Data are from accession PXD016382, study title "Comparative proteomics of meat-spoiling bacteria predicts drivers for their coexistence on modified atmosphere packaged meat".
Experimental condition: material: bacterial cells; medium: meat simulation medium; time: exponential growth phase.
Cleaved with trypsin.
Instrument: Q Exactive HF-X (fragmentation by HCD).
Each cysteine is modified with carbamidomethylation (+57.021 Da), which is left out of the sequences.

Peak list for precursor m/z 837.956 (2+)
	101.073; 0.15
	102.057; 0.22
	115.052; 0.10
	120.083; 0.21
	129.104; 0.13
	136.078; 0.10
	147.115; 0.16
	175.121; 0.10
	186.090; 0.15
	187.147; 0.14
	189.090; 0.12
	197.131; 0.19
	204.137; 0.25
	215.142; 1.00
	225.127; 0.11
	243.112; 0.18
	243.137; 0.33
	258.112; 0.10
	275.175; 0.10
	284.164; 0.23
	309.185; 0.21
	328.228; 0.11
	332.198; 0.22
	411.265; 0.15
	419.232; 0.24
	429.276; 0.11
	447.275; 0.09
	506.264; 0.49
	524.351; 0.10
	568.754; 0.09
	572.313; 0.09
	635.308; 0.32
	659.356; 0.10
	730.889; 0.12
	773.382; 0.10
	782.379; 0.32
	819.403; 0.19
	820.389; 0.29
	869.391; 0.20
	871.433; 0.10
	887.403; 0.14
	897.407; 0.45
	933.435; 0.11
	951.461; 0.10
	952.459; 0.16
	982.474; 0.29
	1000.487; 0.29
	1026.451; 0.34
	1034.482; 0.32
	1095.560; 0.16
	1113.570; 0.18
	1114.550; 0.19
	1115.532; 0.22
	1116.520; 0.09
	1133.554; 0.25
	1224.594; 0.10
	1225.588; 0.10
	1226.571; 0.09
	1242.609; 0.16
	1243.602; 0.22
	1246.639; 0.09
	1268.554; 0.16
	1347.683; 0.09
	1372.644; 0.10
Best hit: TLLTLVTCNPDGSKR - 99%
PTMs: only the fixed ones; Elemental formula: C70H123N21O24S; Calculated mass: 1673.8771 Da; Cleavages seen: 9 of 14; Order taken from the database: T1-L2, C8-N9, P10-D11, G12-K14
Fragment ions:
175.121,y1
447.275,y4
659.356,y6
933.435,y8
1034.482,y9
1133.554,y10
1246.639,y11
1347.683,y12
730.889,y13^2
215.142,b2
328.228,b3
429.276,b4
1115.532,y10-H2O
1116.520,y10-NH3
197.131,b2-H2O
411.265,b4-H2O
524.351,b5-H2O
187.147,a2
Probably mixed in: EIETYHNLLEGGQEDFESSGAGK [z=3] - y1 147.115, y2 204.137, b2 243.137, y3 275.175, y4 332.198, y5 419.232, y6 506.264, y7 635.308, y8 782.379, b7 887.403, y9 897.407, b8 1000.487, y10 1026.451, b9 1113.570, b10 1242.609, y13 1268.554